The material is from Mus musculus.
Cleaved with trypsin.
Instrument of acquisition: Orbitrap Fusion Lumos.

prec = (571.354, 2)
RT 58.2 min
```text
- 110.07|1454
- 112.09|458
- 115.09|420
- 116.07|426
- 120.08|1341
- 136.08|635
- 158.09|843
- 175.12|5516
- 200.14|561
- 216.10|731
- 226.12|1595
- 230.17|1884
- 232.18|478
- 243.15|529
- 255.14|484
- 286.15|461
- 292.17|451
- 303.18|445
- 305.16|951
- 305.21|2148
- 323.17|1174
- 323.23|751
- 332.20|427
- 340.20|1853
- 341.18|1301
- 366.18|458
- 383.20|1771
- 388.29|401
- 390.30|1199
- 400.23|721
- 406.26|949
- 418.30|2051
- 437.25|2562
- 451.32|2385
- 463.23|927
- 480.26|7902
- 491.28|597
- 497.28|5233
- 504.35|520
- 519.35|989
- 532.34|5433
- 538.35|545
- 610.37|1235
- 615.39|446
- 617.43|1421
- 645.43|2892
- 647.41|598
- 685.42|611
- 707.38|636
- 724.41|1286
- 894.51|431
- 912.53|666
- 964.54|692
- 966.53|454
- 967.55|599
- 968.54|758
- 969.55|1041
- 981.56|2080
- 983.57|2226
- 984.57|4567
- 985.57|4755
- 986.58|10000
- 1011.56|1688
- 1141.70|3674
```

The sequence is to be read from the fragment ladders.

Neutral mass 1140.693 Da (precursor m/z 571.354, 2+).

y ladder, read from the C-terminal end, beginning with water plus a proton (19.018):
y1 175.12: +156.10 = R
y2 303.18: +128.06 = Q
y3 400.23: +97.05 = P
y4 497.28: +97.05 = P
y5 610.37: +113.09 = L/I
y6 724.41: +114.04 = N
The gap from the last y ion to the whole peptide (MH+) is 417.29, which corresponds to L/I with the terminal +304.21

b ions: N-terminus first, starting mass one proton (1.007):
b1 418.30: +417.29 = L/I with the terminal +304.21
b2 532.34: +114.04 = N
b3 645.43: +113.09 = L/I

The sequence assigned to this spectrum is [TMTpro]-INIPPQR, and its computed mass is 1140.694 Da. These steps cannot tell L from I.

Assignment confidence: confident
Fragment ions: 480.26 -> y4-NH3, 175.12 -> y1, 532.34 -> b2, 497.28 -> y4, 1141.70 -> parent, 645.43 -> b3, 305.21 -> whole tag, 418.30 -> b1, 383.20 -> y3-NH3, 617.43 -> a3, 724.41 -> y6, 610.37 -> y5, 390.30 -> a1, 323.17 -> internal-PPQ, 158.09 -> y1-NH3, 400.23 -> y3, 707.38 -> y6-NH3, 504.35 -> a2, 286.15 -> y2-NH3, 112.09 -> imm. R-NH3, 303.18 -> y2